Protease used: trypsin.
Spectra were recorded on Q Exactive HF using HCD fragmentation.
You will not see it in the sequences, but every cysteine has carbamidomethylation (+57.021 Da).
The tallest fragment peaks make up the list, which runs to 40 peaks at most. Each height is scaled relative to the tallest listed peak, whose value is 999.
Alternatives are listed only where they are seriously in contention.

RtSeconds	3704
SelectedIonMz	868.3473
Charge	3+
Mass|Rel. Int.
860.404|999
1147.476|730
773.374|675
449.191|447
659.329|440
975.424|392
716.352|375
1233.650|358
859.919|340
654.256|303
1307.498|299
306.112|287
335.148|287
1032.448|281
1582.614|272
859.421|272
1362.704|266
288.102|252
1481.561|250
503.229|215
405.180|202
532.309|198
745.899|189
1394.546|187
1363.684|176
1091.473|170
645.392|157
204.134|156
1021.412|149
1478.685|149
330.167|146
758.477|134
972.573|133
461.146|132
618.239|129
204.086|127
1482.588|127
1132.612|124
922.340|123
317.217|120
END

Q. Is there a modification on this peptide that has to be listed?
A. Yes, the peptide bears deamidation on N16.

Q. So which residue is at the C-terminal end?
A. That is arginine (R).

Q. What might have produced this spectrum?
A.
  SSMVCAGGDGVTSSCN[Deamidated]GDSGGPLNCR	very high, 99%

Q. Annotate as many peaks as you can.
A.
  288.102 b3-H2O+
  306.112 b3+
  330.167 y5++
  335.148 y2+
  405.180 b4+
  449.191 y3+
  618.239 b6-H2O+
  654.256 y12++
  659.329 y5+
  716.352 y6+
  773.374 y7+
  860.404 y8+
  922.340 b10+
  975.424 y9+
  1021.412 b11+
  1032.448 y10+
  1147.476 y11+
  1307.498 y12+
  1394.546 y13+
  1481.561 y14+
  1582.614 y15+

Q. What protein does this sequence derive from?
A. Chymotrypsin-like elastase family member 2A (Cela2a, P05208, Mus musculus), residues 200 to 225.